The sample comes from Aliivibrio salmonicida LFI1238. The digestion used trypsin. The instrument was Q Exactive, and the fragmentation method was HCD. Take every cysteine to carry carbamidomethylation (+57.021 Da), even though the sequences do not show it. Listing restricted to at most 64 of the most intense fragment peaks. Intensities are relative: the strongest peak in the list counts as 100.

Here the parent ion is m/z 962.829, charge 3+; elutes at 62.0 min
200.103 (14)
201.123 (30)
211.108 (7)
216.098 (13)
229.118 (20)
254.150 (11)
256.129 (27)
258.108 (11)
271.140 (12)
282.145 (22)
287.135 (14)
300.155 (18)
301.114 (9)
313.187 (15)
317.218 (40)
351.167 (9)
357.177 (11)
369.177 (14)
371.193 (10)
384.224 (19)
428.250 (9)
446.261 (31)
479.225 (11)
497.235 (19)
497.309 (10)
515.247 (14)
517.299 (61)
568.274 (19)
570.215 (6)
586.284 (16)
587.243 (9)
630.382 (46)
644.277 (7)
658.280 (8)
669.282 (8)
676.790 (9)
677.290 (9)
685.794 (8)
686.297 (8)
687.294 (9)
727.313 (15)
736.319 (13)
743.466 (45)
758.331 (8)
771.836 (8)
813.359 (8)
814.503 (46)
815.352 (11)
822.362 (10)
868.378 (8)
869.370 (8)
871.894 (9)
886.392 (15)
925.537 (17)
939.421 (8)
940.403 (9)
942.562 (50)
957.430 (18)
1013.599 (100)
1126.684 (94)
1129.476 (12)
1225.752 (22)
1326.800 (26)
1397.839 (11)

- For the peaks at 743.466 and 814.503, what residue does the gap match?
  Observed difference: 71.037. Matching residue: alanine (A). Residue mass: 71.037.

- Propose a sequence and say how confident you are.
  1. EVASQANDAAGDGTTTATVLAQAIIAEGLK: near certain

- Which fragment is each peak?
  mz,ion
200.103,internal-QA
201.123,a2
211.108,b2-H2O
216.098,internal-SQ
229.118,b2
258.108,internal-DAA
271.140,internal-AQA
282.145,b3-H2O
287.135,internal-ASQ
300.155,b3
301.114,internal-AND
313.187,internal-LAQ
317.218,y3
369.177,b4-H2O
371.193,internal-IAEG
384.224,internal-LAQA
428.250,y4-H2O
446.261,y4
497.235,b5-H2O
515.247,b5
517.299,y5
568.274,b6-H2O
586.284,b6
630.382,y6
743.466,y7
814.503,y8
815.352,b8
868.378,b9-H2O
869.370,b9-NH3
886.392,b9
925.537,y9-NH3
939.421,b10-H2O
940.403,b10-NH3
942.562,y9
957.430,b10
1013.599,y10
1126.684,y11
1129.476,b12
1225.752,y12
1326.800,y13
1397.839,y14